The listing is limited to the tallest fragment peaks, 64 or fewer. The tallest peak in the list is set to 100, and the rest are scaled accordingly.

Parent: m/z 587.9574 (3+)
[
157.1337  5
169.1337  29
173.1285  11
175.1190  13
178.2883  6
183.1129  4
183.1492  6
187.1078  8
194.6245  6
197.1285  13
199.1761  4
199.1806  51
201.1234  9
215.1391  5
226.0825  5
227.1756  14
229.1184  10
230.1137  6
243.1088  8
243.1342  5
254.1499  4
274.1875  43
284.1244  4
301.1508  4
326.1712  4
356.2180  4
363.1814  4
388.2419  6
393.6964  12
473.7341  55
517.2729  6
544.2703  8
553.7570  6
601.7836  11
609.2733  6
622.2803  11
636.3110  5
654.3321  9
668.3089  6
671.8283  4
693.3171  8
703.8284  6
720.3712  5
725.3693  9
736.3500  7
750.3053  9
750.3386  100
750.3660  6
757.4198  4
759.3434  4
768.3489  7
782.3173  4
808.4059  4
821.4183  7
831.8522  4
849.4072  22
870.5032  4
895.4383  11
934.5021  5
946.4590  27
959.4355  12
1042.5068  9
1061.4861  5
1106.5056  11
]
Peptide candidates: {"LIEATQFSM(+15.99)AHQDVR": "very strong, 99%"}
PTMs: oxidation on M9; Formula: C75H120N22O25S; Error: -0.7 ppm; Share of listed intensity explained: 35%; Bonds covered: 10 of 14; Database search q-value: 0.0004; Species: Escherichia coli; Order not fixed by the main ion series: T5-Q6, S8-M9, Q12-D13
Explained peaks:
[
157.1337  5 unknown
169.1337  29 unknown
173.1285  11 unknown
175.1190  13 y1
178.2883  6 unknown
183.1129  4 unknown
183.1492  6 unknown
187.1078  8 unknown
194.6245  6 unknown
197.1285  13 unknown
199.1761  4 unknown
199.1806  51 a2
201.1234  9 unknown
215.1391  5 unknown
226.0825  5 unknown
227.1756  14 b2
229.1184  10 unknown
230.1137  6 unknown
243.1088  8 unknown
243.1342  5 unknown
254.1499  4 unknown
274.1875  43 y2
284.1244  4 unknown
301.1508  4 internal ATQ
326.1712  4 unknown
356.2180  4 b3
363.1814  4 unknown
388.2419  6 unknown
393.6964  12 unknown
473.7341  55 unknown
517.2729  6 y4
544.2703  8 unknown
553.7570  6 y9++
601.7836  11 unknown
609.2733  6 y10-NH3++
622.2803  11 unknown
636.3110  5 y11-CH4SO++
654.3321  9 y5
668.3089  6 y11++
671.8283  4 y12-CH4SO++
693.3171  8 unknown
703.8284  6 y12++
720.3712  5 unknown
725.3693  9 y6
736.3500  7 y13-CH4SO++
750.3053  9 unknown
750.3386  100 unknown
750.3660  6 unknown
757.4198  4 unknown
759.3434  4 y13-H2O++
768.3489  7 y13++
782.3173  4 unknown
808.4059  4 y7-CH4SO
821.4183  7 unknown
831.8522  4 unknown
849.4072  22 unknown
870.5032  4 unknown
895.4383  11 y8-CH4SO
934.5021  5 unknown
946.4590  27 unknown
959.4355  12 y8
1042.5068  9 y9-CH4SO
1061.4861  5 unknown
1106.5056  11 y9
]

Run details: Material from Escherichia coli was analysed. The peptides result from digestion with trypsin. The instrument was Orbitrap Fusion Lumos.